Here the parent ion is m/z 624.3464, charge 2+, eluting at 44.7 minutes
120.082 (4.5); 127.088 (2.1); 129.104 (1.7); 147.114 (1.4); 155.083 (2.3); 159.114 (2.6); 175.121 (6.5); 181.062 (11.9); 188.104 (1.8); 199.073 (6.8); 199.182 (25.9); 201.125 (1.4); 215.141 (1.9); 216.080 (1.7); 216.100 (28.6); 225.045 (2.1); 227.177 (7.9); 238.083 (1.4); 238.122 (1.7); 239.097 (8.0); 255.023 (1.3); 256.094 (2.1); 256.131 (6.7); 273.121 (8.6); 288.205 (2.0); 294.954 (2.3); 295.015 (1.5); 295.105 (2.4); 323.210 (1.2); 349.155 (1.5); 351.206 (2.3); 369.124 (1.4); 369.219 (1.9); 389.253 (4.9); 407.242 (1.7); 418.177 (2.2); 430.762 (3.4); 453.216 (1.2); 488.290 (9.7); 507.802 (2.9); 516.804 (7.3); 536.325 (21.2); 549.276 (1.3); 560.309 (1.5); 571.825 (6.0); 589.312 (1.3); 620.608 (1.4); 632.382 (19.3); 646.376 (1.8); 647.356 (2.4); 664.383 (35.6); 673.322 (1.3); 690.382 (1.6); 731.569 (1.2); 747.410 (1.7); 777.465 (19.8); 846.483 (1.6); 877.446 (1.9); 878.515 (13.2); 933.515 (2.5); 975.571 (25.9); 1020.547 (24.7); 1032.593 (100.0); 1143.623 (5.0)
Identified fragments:
| m/z | ion |
|---|---|
| 175.121 | y1 +R |
| 288.205 | y2 +L |
| 389.253 | y3 +T |
| 536.325 | y4 +F |
| 664.383 | y5 +Q |
| 777.465 | y6 +L |
| 878.515 | y7 +T |
| 975.571 | y8 +P |
| 488.290 | y8^2 |
| 1032.593 | y9 +G |
| 516.804 | y9^2 |
| 216.100 | b2 +SQ |
| 273.121 | b3 +G |
| 646.376 | y5-H2O |
| 647.356 | y5-NH3 |
| 430.762 | y7-H2O^2 |
| 1143.623 | y10-NH3 |
| 571.825 | y10-H2O^2 |
| 199.073 | b2-NH3 |
| 256.094 | b3-NH3 |
| 453.216 | b5-H2O |
| 188.104 | a2 |
| 127.088 | int. GP-CO |
| 155.083 | int. GP |
| 215.141 | int. TL |
| 238.122 | int. GPT-H2O |
| 256.131 | int. GPT |
| 369.219 | int. GPTL |
| 120.082 | Imm-F |
First choice: SQGPTLQFTLR (confident)
Modified residues: none
Precursor mass error: +9.0 ppm
Intensity explained: 69%
Protein match: Polycomb protein SUZ12 (SUZ12, Q15022)
Organism: Homo sapiens
Observed mass: 1246.678 Da
Order taken from the database: S1-Q2

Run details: Sample source (organism): Homo sapiens. Frag. method: HCD.